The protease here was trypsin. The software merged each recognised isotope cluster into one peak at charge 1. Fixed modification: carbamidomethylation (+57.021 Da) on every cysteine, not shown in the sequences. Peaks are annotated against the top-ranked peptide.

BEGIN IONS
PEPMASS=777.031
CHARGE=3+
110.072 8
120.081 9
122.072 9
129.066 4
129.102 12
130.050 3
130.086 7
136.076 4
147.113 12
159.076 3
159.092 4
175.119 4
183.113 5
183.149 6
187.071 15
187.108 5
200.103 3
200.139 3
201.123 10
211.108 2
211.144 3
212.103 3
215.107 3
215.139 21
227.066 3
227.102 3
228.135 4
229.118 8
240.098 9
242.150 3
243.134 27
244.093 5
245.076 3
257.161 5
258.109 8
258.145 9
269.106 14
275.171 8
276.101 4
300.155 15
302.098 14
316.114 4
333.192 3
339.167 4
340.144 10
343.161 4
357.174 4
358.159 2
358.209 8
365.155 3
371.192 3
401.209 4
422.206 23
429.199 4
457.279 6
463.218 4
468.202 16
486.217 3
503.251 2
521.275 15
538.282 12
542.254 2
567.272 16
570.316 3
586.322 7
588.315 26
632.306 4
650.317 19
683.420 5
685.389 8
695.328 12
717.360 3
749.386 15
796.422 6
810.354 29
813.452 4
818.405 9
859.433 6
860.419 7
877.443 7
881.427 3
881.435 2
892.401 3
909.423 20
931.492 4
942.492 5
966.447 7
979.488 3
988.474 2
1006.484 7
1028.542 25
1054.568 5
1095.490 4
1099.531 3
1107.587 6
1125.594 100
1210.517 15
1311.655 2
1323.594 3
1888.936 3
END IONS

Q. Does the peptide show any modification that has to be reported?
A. Yes, list oxidation on M18.

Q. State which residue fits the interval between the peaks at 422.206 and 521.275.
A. A gap of 99.069 fits valine (V), residue mass 99.068.

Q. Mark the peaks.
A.
* 147.113 = y1
* 275.171 = y2
* 422.206 = y3
* 521.275 = y4
* 650.317 = y5
* 749.386 = y6
* 877.443 = y7
* 1006.484 = y8
* 1099.531 = y19++
* 269.106 = b2
* 340.144 = b3
* 468.202 = b4
* 567.272 = b5
* 695.328 = b6
* 810.354 = b7
* 909.423 = b8
* 966.447 = b9
* 1095.490 = b10
* 1210.517 = b11
* 1323.594 = b12
* 129.102 = y1-H2O
* 130.086 = y1-NH3
* 257.161 = y2-H2O
* 258.145 = y2-NH3
* 358.209 = y3-CH4SO
* 457.279 = y4-CH4SO
* 586.322 = y5-CH4SO
* 632.306 = y5-H2O
* 685.389 = y6-CH4SO
* 859.433 = y7-H2O
* 860.419 = y7-NH3
* 942.492 = y8-CH4SO
* 988.474 = y8-H2O
* 339.167 = b6-H2O++
* 892.401 = b8-NH3
* 881.427 = a8
* 302.098 = GED internal
* 343.161 = VQD internal
* 357.174 = EQV internal
* 358.159 = EDL internal
* 371.192 = LEQ internal
* 486.217 = DLEQ internal
* 110.072 = imm. H

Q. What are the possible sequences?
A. MHAQVQDVGEDLEQVEVM(ox)QK
Reliability: almost certain, 99%